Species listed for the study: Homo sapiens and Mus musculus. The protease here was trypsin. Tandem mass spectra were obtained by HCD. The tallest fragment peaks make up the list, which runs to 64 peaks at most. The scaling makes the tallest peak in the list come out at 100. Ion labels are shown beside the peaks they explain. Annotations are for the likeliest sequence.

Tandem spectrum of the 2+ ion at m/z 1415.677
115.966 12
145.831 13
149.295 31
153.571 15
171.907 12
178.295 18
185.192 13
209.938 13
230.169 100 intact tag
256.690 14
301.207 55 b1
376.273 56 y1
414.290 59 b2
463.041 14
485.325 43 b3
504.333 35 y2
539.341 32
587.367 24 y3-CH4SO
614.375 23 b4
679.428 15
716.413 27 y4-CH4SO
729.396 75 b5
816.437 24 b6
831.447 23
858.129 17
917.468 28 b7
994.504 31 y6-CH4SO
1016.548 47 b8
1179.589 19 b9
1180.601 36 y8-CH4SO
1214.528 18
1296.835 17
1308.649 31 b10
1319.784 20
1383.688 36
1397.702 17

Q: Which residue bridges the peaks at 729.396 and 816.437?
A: The interval measures 87.041 and matches serine (S), residue mass 87.032.

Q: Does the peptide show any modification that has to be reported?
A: Yes. Modification entry: a TMT 6/10/11-plex tag on the N-terminus, oxidation on M18 and a TMT 6/10/11-plex tag on K20.

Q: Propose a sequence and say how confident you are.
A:
1. [+229.1629]-ALAEDSTVYEYDSVYDEM[+15.9949]QK[+229.1629] 0.98

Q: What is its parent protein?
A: Nuclear speckle splicing regulatory protein 1 (Nsrp1, Q5NCR9, Mus musculus), residues 64 to 83.

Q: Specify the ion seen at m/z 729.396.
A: The peak at m/z 729.396 comes from b5, that is, the first 5 residues (ALAED), charge 1+.

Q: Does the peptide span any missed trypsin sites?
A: None.